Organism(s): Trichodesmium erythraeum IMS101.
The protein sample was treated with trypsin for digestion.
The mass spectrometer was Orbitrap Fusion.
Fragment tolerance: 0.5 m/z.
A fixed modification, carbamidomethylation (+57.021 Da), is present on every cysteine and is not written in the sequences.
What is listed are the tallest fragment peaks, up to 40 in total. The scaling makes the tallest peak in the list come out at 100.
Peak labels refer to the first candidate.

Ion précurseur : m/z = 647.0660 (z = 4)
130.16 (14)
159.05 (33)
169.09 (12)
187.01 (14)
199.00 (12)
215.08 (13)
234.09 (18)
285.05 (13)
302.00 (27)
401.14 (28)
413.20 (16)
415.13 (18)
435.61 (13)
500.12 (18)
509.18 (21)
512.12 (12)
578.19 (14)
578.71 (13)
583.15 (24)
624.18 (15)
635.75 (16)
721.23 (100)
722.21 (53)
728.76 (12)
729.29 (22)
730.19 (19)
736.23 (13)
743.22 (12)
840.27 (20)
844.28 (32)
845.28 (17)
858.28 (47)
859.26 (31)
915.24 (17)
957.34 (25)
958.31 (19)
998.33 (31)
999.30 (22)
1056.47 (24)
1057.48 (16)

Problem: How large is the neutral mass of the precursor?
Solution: The m/z less the proton mass (1.00728), all multiplied by 4, is 2584.235 Da.

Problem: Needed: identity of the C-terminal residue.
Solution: K = lysine.

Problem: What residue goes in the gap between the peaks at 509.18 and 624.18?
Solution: The residue mass of aspartate (D) is 115.03, which matches the gap of 115.00.

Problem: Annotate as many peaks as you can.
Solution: 234.09 -> y2 +SK | 509.18 -> y4 +FQ | 624.18 -> y5 +D | 721.23 -> y6 +P | 858.28 -> y7 +H | 957.34 -> y8 +V | 1056.47 -> y9 +V | 578.19 -> y10++ +V | 635.75 -> y11++ +D | 729.29 -> y12++ +W | 512.12 -> b5 | 583.15 -> b6 +A | 844.28 -> b8 +FN | 915.24 -> b9 +A | 840.27 -> y7-H2O | 998.33 -> b10-H2O | 159.05 -> immonium W | 722.21 -> y6 M+1 | 845.28 -> b8 M+1 | 859.26 -> y7 M+1 | 958.31 -> y8 M+1 | 1057.48 -> y9 M+1

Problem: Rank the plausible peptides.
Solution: {"ATSDHAFNATLWDVVVHPDFQSK": "98%"}

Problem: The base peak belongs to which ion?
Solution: m/z 721.23, ion y6, the last 6 residues (PDFQSK), charge 1+.